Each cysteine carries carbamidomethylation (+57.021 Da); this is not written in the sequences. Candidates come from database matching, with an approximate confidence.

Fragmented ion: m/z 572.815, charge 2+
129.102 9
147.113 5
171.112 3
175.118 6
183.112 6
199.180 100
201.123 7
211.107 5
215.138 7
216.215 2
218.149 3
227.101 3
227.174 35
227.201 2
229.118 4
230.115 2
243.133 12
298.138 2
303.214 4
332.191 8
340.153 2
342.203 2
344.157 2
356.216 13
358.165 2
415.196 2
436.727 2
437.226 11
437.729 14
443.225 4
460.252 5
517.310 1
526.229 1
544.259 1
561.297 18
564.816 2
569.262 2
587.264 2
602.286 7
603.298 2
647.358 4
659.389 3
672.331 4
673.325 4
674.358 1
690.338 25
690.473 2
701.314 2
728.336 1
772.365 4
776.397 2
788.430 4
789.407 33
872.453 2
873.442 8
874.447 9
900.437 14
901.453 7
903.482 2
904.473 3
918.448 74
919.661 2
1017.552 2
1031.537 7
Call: LIEVETQNAK
Confidence: 99%
Molecular formula: C49H85N13O18
Calculated mass: 1143.6136 Da
Backbone bonds with an ion: 9 of 9
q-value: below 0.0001
Source protein: Regulator of spindle assembly protein 2 (rsa-2, G5EFV3)
Neutral mass: 1143.615 Da
Stretches of unproven order: none
Interpreted peaks: y1 147.11 | y2 218.15 | y3 332.19 | y4 460.25 | y5 561.30 | y6 690.34 | y7 789.41 | y8 918.45 | y9 1031.54 | b2 227.17 | b3 356.22 | y1-H2O 129.10 | y2-NH3 201.12 | y4-NH3 443.23 | y6-H2O 672.33 | y8-H2O 900.44 | a2 199.18 | int(EV-H2O) 211.11 | int(IE-CO) 215.14 | int(EV) 229.12 | int(TQ) 230.12 | int(IE) 243.13 | int(IEV) 342.20 | int(TQN) 344.16

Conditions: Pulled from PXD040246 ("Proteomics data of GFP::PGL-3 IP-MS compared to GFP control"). Organism: Caenorhabditis elegans. Recorded for this sample: material: embryos; treatment: heat stress (26 °C); extract: GFP-Trap immunoprecipitation. The proteins had been digested by trypsin. MS2 spectra: HCD, acquired on Orbitrap Exploris 480.